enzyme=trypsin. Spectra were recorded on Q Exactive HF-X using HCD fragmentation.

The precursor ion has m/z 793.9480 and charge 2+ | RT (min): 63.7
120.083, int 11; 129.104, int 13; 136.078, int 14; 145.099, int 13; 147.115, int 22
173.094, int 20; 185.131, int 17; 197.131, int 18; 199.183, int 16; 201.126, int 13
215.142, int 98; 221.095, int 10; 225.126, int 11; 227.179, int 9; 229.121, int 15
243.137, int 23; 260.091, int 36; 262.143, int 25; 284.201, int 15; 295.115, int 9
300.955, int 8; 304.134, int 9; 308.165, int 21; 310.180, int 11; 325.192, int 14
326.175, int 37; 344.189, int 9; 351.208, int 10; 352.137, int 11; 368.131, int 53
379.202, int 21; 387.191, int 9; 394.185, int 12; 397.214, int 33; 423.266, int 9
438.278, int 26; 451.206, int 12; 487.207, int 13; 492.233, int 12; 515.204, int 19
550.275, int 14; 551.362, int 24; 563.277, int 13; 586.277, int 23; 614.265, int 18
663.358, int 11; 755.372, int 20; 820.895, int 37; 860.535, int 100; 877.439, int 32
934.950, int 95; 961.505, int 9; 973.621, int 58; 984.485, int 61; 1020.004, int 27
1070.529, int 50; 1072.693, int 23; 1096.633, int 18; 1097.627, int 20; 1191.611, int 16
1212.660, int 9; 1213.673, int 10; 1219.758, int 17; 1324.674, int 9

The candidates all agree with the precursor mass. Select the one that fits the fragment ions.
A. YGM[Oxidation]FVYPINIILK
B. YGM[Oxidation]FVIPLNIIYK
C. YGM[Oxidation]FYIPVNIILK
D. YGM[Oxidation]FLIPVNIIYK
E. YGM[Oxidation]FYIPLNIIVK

Choice B, YGM[Oxidation]FVIPLNIIYK.

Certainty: confident
Peak annotations: 120.083 imm. F, 129.104 y1-18, 136.078 imm. Y, 147.115 y1, 221.095 b2, 304.134 b3-64, 310.180 y2, 325.192 internal-PLN, 352.137 internal-GM[Oxidation]F, 368.131 b3, 394.185 internal-M[Oxidation]FV, 423.266 y3, 438.278 internal-IPLN, 451.206 b4-64, 487.207 a4, 515.204 b4, 550.275 b5-64, 551.362 internal-PLNII, 663.358 b6-64, 860.535 y7, 973.621 y8, 1072.693 y9, 1219.758 y10
Likely also present: EITAVDLMNATFDRIEATEDK, 3+, precursor 794.73. Ions: 243.137 b2, 262.143 y2, 344.189 b3, 492.233 y4, 563.277 y5, 961.505 y8